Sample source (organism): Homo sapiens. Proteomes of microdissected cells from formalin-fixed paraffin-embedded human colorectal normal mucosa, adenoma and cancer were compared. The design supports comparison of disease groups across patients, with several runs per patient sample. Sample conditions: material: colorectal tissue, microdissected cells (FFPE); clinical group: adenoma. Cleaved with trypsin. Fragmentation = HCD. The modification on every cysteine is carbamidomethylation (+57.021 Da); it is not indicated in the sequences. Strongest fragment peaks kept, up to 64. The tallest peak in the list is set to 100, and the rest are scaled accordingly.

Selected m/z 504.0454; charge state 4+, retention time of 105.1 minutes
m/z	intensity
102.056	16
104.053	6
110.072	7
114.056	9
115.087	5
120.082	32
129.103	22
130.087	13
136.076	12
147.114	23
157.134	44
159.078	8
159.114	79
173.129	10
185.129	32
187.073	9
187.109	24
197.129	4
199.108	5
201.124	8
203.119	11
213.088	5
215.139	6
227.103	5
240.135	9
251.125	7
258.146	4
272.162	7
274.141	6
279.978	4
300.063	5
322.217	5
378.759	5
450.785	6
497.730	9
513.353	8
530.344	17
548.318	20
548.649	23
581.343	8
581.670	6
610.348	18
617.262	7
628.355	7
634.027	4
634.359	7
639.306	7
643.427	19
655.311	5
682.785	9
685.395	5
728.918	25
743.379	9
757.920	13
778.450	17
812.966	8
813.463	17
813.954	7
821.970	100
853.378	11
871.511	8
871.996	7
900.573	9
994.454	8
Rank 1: LASVSVSRTPDGSLLVRQK (confidence 99%)
Modified residues: none | Molecular formula: C86H153N27O28 | Theoretical neutral mass: 2012.1378 Da | Error: +7.3 ppm | Share of listed intensity explained: 70% | Source protein: IgGFc-binding protein (FCGBP, Q9Y6R7) | Residues: 5325-5343 | Observed mass: 2012.152 Da
Ions assigned: 129.103 y1-H2O, 130.087 y1-NH3, 147.114 y1, 157.134 a2, 159.078 int. AS, 159.114 int. SV-CO, 173.129 int. SL-CO, 185.129 b2, 187.109 int. SV, 199.108 int. TP, 201.124 int. SL, 213.088 int. PD, 258.146 y2-NH3, 272.162 b3, 274.141 int. SVS, 322.217 y5++, 378.759 y6++, 450.785 y8++, 530.344 y4, 548.318 y15+++, 548.649 y15+++ isotope, 581.343 y16+++, 610.348 y17+++, 634.027 y18+++, 634.359 y18+++ isotope, 643.427 y5, 685.395 y12++, 728.918 y13++, 778.450 y14++, 812.966 y15-H2O++, 813.463 y15-NH3++, 821.970 y15++, 871.511 y16++, 900.573 y8